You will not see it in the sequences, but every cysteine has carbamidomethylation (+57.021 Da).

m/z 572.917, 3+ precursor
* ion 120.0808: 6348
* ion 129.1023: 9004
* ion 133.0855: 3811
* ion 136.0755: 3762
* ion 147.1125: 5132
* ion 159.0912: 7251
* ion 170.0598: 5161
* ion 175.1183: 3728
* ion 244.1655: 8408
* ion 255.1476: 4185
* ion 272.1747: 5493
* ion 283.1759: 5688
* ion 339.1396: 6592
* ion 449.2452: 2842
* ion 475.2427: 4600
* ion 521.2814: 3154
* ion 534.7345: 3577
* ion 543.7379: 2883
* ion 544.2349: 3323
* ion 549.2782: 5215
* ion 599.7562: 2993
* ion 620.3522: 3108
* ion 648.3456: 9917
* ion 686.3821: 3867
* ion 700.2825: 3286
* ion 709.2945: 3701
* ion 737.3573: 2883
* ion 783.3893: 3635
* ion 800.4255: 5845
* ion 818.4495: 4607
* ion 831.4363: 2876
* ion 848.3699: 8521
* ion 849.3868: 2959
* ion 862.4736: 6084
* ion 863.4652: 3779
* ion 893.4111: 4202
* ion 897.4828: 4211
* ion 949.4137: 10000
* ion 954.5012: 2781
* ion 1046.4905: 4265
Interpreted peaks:
ion	m/z
y1	175.1183
y3	475.2427
y7	848.3699
y8	949.4137
y9++	543.7379
y12++	709.2945
y9-H2O++	534.7345
y10-NH3++	599.7562
y12-H2O++	700.2825
a2	272.1747
imm. W	159.0912
y9++ isotope	544.2349
Proposed sequence: WLSDEHTGNSDNWR - 90%
Chemical formula: C73H101N23O26
Monoisotopic mass: 1715.7288 Da
Intensity explained: 31%
Protein's organism: Homo sapiens
Precursor neutral mass: 1715.729 Da
Residues the ladder does not order: W1-L2, S3-E5, G8-D11, N12-W13

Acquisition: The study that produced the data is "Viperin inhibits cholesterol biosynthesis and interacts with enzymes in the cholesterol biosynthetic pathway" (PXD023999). Sample organism: Homo sapiens. The study asks how the antiviral protein viperin affects cholesterol biosynthesis and which proteins it binds. FLAG-tagged viperin or empty vector was expressed in HEK293T cells, and anti-FLAG immunoprecipitates were analysed by label-free proteomics in triplicate to define the viperin interactome. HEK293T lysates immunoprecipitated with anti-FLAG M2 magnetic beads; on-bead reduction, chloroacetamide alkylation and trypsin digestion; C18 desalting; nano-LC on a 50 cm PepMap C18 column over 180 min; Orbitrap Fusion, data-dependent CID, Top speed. Experimental condition: strain: HEK293T; material: cells; genotype: 3x-FLAG-viperin overexpression; treatment: anti-FLAG pull-down; extract: anti-FLAG immunoprecipitation. The proteins had been digested by trypsin. MS2 spectra: HCD, acquired on Orbitrap Fusion.